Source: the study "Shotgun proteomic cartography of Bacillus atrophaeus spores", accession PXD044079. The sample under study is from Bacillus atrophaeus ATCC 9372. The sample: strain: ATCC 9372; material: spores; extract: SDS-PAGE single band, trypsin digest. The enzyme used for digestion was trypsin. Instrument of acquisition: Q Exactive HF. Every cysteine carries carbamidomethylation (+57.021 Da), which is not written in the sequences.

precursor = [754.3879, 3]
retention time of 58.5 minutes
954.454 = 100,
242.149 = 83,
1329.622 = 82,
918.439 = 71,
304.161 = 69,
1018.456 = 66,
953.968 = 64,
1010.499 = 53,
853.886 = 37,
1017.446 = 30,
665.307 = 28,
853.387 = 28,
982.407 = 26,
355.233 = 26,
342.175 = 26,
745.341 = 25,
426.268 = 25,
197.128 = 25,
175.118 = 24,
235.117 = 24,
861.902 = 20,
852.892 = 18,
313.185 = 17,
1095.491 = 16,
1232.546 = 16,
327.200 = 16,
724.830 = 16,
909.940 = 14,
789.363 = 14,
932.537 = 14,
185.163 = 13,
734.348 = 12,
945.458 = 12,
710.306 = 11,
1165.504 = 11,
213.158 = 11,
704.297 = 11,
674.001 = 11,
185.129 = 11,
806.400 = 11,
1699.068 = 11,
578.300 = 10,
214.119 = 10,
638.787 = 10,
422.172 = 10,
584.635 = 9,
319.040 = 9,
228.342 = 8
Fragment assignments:
175.118  y1
304.161  y2
710.306  y5
982.407  y8
1095.491  y9
1232.546  y10
1329.622  y11
665.307  y11²⁺
861.902  y14²⁺
918.439  y15²⁺
953.968  y16²⁺
1010.499  y17²⁺
674.001  y17³⁺
242.149  b3
355.233  b4
426.268  b5
932.537  b9
724.830  y12-H2O²⁺
789.363  y13-NH3²⁺
852.892  y14-H2O²⁺
853.387  y14-NH3²⁺
909.940  y15-NH3²⁺
945.458  y16-NH3²⁺
185.129  internal LA
185.163  internal VL-CO
213.158  internal VL
235.117  internal HP
313.185  internal ALQ
853.886  y14-NH3²⁺ isotope
Peptide call: AAVLALQQHPHLNSAYQDER [99%]
Theoretical neutral mass: 2260.1349 Da | Mass error: +3.1 ppm | Explained intensity: 68% | Bond coverage: 11 of 19 | Protein match: Dihydrolipoamide acetyltransferase component of pyruvate dehydrogenase complex (BATR1942_01650, A0ABM5LTZ1) | Measured neutral mass: 2260.142 Da